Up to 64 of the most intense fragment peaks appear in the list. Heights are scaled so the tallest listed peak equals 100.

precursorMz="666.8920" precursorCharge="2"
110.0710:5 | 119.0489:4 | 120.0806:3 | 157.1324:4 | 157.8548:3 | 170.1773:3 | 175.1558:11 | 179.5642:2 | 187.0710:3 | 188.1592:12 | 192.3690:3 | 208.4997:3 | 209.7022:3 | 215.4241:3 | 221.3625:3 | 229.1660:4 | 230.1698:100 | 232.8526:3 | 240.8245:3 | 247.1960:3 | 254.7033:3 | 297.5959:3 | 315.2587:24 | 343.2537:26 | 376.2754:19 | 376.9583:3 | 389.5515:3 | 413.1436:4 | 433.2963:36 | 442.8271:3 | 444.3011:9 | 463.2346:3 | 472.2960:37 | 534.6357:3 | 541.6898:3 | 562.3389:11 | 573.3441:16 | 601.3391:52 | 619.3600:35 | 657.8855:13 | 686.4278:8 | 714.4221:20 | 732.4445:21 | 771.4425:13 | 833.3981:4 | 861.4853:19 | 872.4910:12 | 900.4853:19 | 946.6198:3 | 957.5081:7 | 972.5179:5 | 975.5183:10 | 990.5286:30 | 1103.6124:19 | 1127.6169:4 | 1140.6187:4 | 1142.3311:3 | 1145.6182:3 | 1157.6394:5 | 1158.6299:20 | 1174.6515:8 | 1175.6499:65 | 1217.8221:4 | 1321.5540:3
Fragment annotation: 376.2754 (y1 +K(+229.16)); 433.2963 (y2 +G); 562.3389 (y3 +E); 619.3600 (y4 +G); 732.4445 (y5 +L); 861.4853 (y6 +E); 990.5286 (y7 +E); 343.2537 (b1 +(+229.16)-L); 472.2960 (b2 +E); 601.3391 (b3 +E); 714.4221 (b4 +L); 771.4425 (b5 +G); 900.4853 (b6 +E); 957.5081 (b7 +G); 972.5179 (y7-H2O); 315.2587 (a1); 444.3011 (a2); 573.3441 (a3); 686.4278 (a4); 872.4910 (a6); 657.8855 (precursor-H2O++); 187.0710 (internal GE); 230.1698 (whole tag)
Candidate: (+229.16)-LEELGEGK(+229.16)
Confidence: almost certain
Not ruled out: none found
Chemical formula: C53[13C]8H103N11[15N]2O19
Mass error: -0.6 ppm
Explained intensity: 68%
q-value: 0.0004
Protein: Double-stranded RNA-specific adenosine deaminase (Adar, Q99MU3)
Position in protein: 149-156
Order not shown by the fragments: none

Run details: Taxon: Mus musculus. Sample conditions: strain: C57BL/6J; genotype: wild type. Protease for the digest: trypsin. MS instrument: Orbitrap Fusion Lumos.